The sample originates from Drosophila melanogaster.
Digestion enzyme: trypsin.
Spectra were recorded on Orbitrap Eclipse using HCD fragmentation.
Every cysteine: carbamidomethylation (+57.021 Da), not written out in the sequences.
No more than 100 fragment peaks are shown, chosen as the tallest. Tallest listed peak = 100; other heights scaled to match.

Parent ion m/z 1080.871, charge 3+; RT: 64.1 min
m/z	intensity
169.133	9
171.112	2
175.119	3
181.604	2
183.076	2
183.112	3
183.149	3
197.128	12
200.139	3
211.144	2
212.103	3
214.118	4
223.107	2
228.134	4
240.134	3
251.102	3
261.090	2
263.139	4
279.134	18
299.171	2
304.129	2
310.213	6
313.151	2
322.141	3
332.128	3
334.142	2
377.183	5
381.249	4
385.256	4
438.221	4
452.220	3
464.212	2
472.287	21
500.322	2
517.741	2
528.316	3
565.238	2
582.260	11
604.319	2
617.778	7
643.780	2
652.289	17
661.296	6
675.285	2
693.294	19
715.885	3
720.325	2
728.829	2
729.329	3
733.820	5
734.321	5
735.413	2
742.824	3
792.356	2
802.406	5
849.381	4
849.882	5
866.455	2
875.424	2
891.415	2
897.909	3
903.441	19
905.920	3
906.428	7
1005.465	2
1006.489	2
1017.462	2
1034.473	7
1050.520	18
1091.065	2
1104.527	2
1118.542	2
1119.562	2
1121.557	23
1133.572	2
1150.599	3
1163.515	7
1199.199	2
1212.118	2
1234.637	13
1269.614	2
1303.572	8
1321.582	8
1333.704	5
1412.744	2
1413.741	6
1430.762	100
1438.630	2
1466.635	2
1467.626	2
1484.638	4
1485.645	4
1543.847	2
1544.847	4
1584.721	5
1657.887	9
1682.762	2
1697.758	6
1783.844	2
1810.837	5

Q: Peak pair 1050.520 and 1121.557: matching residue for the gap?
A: Observed 71.037, residue mass 71.037, matched to alanine (A).

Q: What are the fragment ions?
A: 169.133 -> int PV-CO | 175.119 -> y1 | 183.149 -> int PI-CO | 197.128 -> int PV | 211.144 -> int PI | 212.103 -> b2 | 214.118 -> int VN | 223.107 -> int SY-CO | 228.134 -> y4-NH3 2+ | 251.102 -> int SY | 261.090 -> int ME | 263.139 -> int YV | 304.129 -> int ASY-H2O | 310.213 -> int IPV | 313.151 -> b3 | 322.141 -> int ASY | 332.128 -> int MEA | 377.183 -> int YVN | 381.249 -> int PVIA | 385.256 -> y3 | 452.220 -> b8 2+ | 464.212 -> int SYVN | 472.287 -> y4 | 517.741 -> b9 2+ | 528.316 -> int PVIAF | 565.238 -> b5 | 582.260 -> b10 2+ | 617.778 -> b11 2+ | 652.289 -> b12-H2O 2+ | 661.296 -> b12 2+ | 675.285 -> b6-H2O | 693.294 -> b6 | 715.885 -> y13 2+ | 733.820 -> b13-H2O 2+ | 734.321 -> b13-NH3 2+ | 742.824 -> b13 2+ | 792.356 -> b14 2+ | 802.406 -> y7 | 849.381 -> b15 2+ | 849.882 -> b15 2+ isotope | 905.920 -> b16 2+ | 1034.473 -> b9 | 1050.520 -> y9 | 1104.527 -> y10-NH3 | 1121.557 -> y10 | 1163.515 -> b10 | 1234.637 -> y11 | 1303.572 -> b12-H2O | 1321.582 -> b12 | 1333.704 -> y12 | 1412.744 -> y13-H2O | 1413.741 -> y13-NH3 | 1430.762 -> y13 | 1466.635 -> b13-H2O | 1467.626 -> b13-NH3 | 1484.638 -> b13 | 1485.645 -> b13 isotope | 1543.847 -> y14 | 1544.847 -> y14 isotope | 1657.887 -> y15 | 1697.758 -> b15 | 1810.837 -> b16

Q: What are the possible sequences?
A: PNTDHQPIMEASYVNIPVIAFTNTDSPLR
Confidence in the match: firm, 99%

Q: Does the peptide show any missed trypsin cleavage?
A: No missed cleavages.

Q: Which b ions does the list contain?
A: b2, b3, b5, b6, b8, b9, b10, b11, b12, b13, b14, b15 and b16.